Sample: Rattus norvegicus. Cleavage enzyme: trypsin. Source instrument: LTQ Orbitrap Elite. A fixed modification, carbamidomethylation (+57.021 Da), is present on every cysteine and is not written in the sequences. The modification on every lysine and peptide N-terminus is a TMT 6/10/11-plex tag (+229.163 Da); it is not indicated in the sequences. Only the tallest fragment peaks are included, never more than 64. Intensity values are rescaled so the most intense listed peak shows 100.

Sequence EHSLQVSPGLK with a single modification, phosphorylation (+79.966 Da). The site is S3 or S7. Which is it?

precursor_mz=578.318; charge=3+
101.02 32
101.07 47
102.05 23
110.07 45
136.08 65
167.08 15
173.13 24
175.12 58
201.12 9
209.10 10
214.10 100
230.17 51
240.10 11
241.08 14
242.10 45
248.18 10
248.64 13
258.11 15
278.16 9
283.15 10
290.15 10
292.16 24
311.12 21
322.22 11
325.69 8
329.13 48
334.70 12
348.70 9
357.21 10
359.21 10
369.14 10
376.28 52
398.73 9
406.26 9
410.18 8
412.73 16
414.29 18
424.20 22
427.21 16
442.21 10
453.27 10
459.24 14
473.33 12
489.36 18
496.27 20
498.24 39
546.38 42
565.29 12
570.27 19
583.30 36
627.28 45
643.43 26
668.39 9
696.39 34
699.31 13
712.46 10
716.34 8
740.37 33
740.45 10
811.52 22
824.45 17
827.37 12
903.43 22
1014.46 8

The site is S7, and the peptide is written EHSLQVS(ph)PGLK. b3²⁺ at 292.16, b3 at 583.30 and b4 at 696.39 can be explained by S7 but not by S3.

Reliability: 99%
Peak labels: immonium Q = 101.07, immonium E = 102.05, immonium H = 110.07, whole tag = 230.17, b2²⁺ = 248.64, b3-H2O²⁺ = 283.15, b3²⁺ = 292.16, y4²⁺ = 322.22, b4²⁺ = 348.70, b1 = 359.21, y1 = 376.28, y6-H3PO4²⁺ = 406.26, b5²⁺ = 412.73, y2 = 489.36, b2 = 496.27, y3 = 546.38, b3-H2O = 565.29, b3 = 583.30, y4 = 643.43, a4 = 668.39, b4 = 696.39, y5-H3PO4 = 712.46, y6-H3PO4 = 811.52, b5 = 824.45